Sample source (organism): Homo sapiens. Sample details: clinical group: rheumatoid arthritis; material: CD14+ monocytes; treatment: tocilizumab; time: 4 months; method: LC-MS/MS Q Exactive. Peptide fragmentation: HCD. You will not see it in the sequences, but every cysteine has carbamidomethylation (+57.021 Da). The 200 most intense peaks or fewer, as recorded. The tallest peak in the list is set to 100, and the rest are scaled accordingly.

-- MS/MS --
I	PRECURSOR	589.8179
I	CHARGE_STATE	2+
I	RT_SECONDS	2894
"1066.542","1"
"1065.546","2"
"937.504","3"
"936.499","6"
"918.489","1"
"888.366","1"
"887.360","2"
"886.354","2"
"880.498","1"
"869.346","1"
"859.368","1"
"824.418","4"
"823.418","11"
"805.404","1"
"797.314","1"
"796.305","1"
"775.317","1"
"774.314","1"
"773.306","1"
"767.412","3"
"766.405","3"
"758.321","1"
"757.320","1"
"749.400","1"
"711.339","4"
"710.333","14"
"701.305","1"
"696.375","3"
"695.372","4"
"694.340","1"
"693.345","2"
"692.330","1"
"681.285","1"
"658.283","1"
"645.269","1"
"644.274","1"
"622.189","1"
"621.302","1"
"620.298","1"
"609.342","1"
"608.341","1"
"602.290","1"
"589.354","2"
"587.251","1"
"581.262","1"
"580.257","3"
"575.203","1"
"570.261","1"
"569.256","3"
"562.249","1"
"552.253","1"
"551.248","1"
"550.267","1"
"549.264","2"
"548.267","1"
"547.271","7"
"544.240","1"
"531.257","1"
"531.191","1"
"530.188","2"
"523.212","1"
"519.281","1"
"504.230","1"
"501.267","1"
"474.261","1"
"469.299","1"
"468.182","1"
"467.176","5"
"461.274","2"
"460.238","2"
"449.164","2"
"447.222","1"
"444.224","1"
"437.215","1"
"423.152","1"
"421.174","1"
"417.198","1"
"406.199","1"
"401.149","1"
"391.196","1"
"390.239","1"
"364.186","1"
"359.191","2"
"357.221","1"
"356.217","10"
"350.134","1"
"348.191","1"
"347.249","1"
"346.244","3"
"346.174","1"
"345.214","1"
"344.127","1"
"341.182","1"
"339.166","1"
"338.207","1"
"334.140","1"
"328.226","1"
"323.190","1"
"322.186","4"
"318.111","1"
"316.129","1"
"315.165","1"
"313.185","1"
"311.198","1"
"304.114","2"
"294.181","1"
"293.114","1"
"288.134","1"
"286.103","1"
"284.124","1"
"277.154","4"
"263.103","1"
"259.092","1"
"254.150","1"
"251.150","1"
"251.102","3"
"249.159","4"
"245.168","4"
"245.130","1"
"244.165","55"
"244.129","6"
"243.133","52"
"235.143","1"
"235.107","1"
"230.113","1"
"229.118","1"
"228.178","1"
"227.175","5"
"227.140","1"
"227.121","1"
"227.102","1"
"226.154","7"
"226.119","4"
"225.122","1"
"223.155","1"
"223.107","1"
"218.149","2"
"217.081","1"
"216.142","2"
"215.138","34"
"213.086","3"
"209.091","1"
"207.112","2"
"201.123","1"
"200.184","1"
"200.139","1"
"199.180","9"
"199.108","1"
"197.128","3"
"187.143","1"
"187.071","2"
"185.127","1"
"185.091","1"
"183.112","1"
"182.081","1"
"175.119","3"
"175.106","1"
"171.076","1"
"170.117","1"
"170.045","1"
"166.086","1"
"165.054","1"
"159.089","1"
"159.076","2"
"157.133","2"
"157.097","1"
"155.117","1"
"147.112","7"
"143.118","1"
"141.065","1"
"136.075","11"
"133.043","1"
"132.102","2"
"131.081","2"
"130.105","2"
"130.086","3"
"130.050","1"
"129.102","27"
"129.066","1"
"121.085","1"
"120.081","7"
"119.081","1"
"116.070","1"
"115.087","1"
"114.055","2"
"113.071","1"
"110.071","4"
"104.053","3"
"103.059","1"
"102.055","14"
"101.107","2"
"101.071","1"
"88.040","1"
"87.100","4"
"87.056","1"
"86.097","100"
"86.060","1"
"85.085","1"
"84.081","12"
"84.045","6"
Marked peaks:
- 147.112: y1 +K
- 244.165: y2 +P
- 359.191: y3 +D
- 460.238: y4 +T
- 547.271: y5 +S
- 710.333: y6 +Y
- 823.418: y7 +L
- 936.499: y8 +I
- 1065.546: y9 +E
- 243.133: b2 +LE
- 356.217: b3 +I
- 469.299: b4 +L
- 129.102: y1-H2O
- 130.086: y1-NH3
- 226.154: y2-H2O
- 227.140: y2-NH3
- 341.182: y3-H2O
- 805.404: y7-H2O
- 918.489: y8-H2O
- 225.122: b2-H2O
- 338.207: b3-H2O
- 215.138: a2
- 328.226: a3
- 185.091: internal DP-CO
- 199.180: internal IL-CO
- 213.086: internal DP
- 217.081: internal TD
- 223.107: internal YS-CO
- 227.175: internal IL
- 249.159: internal LY-CO
- 251.102: internal YS
- 277.154: internal LY
- 286.103: internal STD-H2O
- 304.114: internal STD
- 346.174: internal LYS-H2O
- 364.186: internal LYS
- 390.239: internal ILY
- 467.176: internal YSTD
- 519.281: internal EILY
- 84.045: imm E-H2O
- 84.081: imm K-NH3
- 86.097: imm L/I
- 88.040: imm D
- 101.107: imm K
- 102.055: imm E
- 136.075: imm Y
- 85.085: imm K-NH3 iso1
- 87.100: imm L/I iso1
- 103.059: imm E iso1
- 130.105: y1-H2O iso1
- 200.184: internal IL-CO iso1
- 216.142: a2 iso1
- 228.178: internal IL iso1
- 245.168: y2 iso1
- 357.221: b3 iso1
- 468.182: internal YSTD iso1
- 711.339: y6 iso1
- 824.418: y7 iso1
- 937.504: y8 iso1
- 1066.542: y9 iso1
Likeliest peptide: LEILYSTDPK (99%)
Mods: none | Elemental formula: C54H87N11O18 | Error: -1.5 ppm | Matched intensity: 75% | Cleavages seen: 9 of 9 | From protein: Deoxynucleoside triphosphate triphosphohydrolase SAMHD1 (SAMHD1, Q9Y3Z3) | Species: Homo sapiens | Precursor neutral mass: 1177.621 Da